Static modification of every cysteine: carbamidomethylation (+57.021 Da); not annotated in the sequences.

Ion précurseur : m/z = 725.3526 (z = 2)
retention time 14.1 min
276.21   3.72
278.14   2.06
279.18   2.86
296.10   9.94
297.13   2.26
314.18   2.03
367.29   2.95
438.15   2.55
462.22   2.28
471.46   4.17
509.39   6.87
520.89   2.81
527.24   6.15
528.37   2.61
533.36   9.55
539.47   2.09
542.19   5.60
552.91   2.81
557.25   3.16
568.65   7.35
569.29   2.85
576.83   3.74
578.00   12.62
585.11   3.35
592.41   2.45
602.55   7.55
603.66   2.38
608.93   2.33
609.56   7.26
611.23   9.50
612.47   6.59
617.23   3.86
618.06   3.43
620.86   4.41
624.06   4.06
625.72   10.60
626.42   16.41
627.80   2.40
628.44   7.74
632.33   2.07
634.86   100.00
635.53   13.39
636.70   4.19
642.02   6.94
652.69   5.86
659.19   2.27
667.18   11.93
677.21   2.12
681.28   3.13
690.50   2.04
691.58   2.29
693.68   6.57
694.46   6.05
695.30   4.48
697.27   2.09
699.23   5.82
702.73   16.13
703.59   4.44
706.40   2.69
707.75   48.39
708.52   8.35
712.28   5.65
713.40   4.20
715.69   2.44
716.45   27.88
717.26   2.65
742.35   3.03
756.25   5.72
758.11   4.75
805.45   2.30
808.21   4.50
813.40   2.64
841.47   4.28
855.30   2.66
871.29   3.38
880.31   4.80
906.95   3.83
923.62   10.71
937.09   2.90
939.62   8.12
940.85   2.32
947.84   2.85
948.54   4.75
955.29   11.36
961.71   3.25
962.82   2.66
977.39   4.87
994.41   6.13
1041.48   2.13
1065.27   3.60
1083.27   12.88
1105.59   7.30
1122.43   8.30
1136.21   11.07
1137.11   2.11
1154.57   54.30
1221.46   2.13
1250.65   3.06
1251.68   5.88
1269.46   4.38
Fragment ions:
m/z 296.10: y2 +NY
m/z 923.62: y8
m/z 994.41: y9 +A
m/z 1122.43: y10 +Q
m/z 611.23: y11++ +V
m/z 527.24: b5
m/z 841.47: b8 +DAQ
m/z 955.29: b9 +N
m/z 1154.57: b11 +KA
m/z 578.00: b11++
m/z 634.86: b12++ +N
m/z 278.14: y2-H2O
m/z 977.39: y9-NH3
m/z 438.15: b4-H2O
m/z 509.39: b5-H2O
m/z 1250.65: b12-H2O
m/z 716.45: p-H2O++
m/z 528.37: b5 iso1
Proposed peptide: EVVQADAQNKANY
Probability: 0.99
Competing matches: nothing close
PTMs: none
Elemental formula: C61H96N18O23
Calculated monoisotopic mass: 1448.6896 Da
Mass error: +0.7 ppm
Share of listed intensity explained: 39%
Bonds covered: 8 of 12
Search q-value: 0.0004
Species: Acetobacterium wieringae

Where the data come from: Species listed for the study: Acetobacterium wieringae and Anaerotignum neopropionicum DSM 3847. Recorded for this sample: strain: Acetobacterium wieringae strain JM + Anaerotignum neopropionicum DSM 3847; material: cell pellet; treatment: carbon monoxide with 20 mM acetate; medium: basal medium with 1 mM formate, 0.1 g/L yeast extract, 20 mM acetate, CO/N2/CO2 (50:30:20) headspace; time: day 4; extract: SDS lysate, in-gel trypsin digest; fraction: gel slice 1. Protein digestion was performed with trypsin. The fragmentation method was CID, and the measurements were made on LTQ Orbitrap. Fragment masses are of low resolution, good to about 0.5 m/z.